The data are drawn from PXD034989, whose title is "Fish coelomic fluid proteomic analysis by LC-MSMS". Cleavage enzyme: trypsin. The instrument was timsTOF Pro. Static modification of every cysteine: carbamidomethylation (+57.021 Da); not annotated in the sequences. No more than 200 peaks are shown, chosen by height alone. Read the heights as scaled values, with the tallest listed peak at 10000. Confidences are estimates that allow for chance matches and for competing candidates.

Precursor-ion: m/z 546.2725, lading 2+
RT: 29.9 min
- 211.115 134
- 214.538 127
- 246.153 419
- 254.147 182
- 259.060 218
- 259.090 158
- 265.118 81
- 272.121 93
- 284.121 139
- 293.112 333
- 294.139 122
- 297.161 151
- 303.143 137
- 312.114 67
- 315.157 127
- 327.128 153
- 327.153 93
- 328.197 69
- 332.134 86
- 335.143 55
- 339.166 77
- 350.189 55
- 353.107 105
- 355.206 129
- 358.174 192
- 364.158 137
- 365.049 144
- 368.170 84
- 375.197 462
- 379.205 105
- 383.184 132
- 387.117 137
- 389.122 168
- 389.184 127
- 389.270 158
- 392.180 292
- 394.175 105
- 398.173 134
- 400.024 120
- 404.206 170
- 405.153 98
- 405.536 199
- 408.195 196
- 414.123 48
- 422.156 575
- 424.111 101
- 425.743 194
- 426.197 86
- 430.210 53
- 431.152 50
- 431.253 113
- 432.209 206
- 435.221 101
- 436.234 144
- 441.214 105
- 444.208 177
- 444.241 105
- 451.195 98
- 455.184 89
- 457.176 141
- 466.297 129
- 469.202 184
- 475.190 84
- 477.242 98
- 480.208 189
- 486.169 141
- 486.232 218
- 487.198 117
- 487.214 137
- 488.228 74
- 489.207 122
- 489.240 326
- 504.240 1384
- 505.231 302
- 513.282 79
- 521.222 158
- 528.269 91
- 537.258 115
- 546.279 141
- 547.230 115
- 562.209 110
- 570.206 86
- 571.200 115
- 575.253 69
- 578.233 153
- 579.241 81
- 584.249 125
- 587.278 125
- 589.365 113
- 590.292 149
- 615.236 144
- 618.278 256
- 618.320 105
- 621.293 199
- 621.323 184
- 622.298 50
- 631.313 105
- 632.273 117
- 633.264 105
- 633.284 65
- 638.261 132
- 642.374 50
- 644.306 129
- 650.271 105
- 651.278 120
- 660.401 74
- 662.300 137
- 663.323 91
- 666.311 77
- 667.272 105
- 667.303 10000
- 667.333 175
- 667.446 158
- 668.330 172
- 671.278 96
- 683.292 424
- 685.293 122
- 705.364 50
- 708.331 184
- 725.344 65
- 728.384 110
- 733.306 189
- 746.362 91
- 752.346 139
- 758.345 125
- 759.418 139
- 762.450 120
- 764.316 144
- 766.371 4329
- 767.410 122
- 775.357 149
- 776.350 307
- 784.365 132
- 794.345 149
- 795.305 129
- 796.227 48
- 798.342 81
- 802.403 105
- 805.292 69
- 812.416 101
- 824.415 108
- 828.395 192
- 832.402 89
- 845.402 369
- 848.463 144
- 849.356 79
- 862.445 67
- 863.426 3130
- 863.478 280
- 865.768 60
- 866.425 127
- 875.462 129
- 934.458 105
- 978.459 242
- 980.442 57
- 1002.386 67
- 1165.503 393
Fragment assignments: 246.153 y2 +AR; 375.197 y3 +E; 504.240 y4 +E; 667.303 y5 +Y; 766.371 y6 +V; 863.426 y7 +P; 432.209 y7²⁺; 978.459 y8 +D; 358.174 y3-NH3; 486.232 y4-H2O; 487.214 y4-NH3; 650.271 y5-NH3; 845.402 y7-H2O; 537.258 prec-H2O²⁺; 259.090 int. EE; 265.118 int. YE-CO; 293.112 int. YE; 392.180 int. VYE; 422.156 int. YEE; 521.222 int. VYEE; 618.278 int. PVYEE
Matches:
* LDPVYEEAR, confident
Modified residues: none
Formula: C48H74N12O17
Calculated monoisotopic mass: 1090.5295 Da
Error: +0.9 ppm
Bond coverage: 7 of 8
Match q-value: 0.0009